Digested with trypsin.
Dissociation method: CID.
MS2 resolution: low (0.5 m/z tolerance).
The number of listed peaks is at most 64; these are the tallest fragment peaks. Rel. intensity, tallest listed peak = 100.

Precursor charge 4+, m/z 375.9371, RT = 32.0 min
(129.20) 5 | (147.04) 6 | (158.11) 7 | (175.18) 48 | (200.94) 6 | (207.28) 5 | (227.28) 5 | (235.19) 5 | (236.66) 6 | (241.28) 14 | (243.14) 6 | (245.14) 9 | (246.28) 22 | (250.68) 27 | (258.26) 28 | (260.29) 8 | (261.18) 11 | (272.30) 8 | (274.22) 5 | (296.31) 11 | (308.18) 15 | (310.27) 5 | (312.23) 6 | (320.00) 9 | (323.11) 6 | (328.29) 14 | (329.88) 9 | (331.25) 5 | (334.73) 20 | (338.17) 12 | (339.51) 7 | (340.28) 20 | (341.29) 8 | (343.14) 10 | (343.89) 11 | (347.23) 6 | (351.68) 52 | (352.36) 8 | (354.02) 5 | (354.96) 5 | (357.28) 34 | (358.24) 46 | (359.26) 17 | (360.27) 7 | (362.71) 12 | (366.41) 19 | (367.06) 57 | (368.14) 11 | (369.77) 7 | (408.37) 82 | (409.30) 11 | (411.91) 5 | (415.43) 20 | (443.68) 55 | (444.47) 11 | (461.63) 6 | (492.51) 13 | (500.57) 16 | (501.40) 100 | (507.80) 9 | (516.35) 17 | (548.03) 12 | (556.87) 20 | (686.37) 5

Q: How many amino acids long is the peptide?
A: Length: 12 residues.

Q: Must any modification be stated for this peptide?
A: Yes, report oxidation on M8.

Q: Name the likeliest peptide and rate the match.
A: TRIEDALM(ox)NHER, probability 0.95

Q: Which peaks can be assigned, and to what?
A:
* 175.18 = y1
* 241.28 = b2-NH3
* 250.68 = b4++
* 258.26 = b2
* 308.18 = b5++
* 334.73 = y8+++ or b6-H2O++
* 343.89 = b6++
* 351.68 = y5++
* 408.37 = y6++
* 415.43 = y10+++
* 443.68 = y7++
* 501.40 = y8++
* 686.37 = b6

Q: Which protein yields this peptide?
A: SH3 domain-containing protein (A0A8W8NMK0), residues 512 to 523; number of other genes with the same peptide: 2.